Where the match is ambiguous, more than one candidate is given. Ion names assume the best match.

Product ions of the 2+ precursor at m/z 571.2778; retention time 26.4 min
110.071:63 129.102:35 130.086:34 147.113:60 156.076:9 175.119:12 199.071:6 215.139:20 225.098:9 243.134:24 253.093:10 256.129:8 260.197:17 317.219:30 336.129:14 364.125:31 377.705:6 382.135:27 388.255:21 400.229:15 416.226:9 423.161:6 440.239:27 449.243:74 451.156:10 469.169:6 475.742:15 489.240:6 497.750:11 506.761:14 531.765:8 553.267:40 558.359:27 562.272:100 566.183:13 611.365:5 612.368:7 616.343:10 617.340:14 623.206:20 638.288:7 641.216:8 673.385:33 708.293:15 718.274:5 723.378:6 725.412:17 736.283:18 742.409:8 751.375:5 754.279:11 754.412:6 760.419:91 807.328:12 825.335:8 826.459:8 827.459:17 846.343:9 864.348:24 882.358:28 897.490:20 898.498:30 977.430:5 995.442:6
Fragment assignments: 110.071 imm H | 129.102 y1-H2O+ | 130.086 y1-NH3+ | 147.113 y1+ | 225.098 int(HS) | 253.093 int(DH) | 260.197 y2+ | 317.219 y3+ | 364.125 b3-H2O+ | 382.135 b3+ | 388.255 y4+ | 440.239 y9-H2O++ | 449.243 y9++ | 451.156 b4-H2O+ | 469.169 b4+ | 497.750 y10-H2O++ | 506.761 y10++ | 558.359 y6+ | 562.272 precursor-H2O++ | 566.183 b5-H2O+ | 623.206 b6-H2O+ | 641.216 b6+ | 673.385 y7+ | 736.283 b7-H2O+ | 742.409 y8-H2O+ | 760.419 y8+ | 807.328 b8-H2O+ | 825.335 b8+ | 864.348 b9-H2O+ | 882.358 b9+ | 977.430 b10-H2O+ | 995.442 b10+
Top hit: EDHSDGLAGLK
Chance of being right: 0.99
Close rivals: -
PTMs: none
Calculated monoisotopic mass: 1140.5411 Da
Mass error: -0.1 ppm
Explained intensity: 69%
Bonds covered: 10 of 10
Neutral mass: 1140.541 Da
Residues whose order the peaks leave open: none

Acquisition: Recorded for this sample: run type: standard. Which fragmentation method? HCD. Source: synthetic peptides.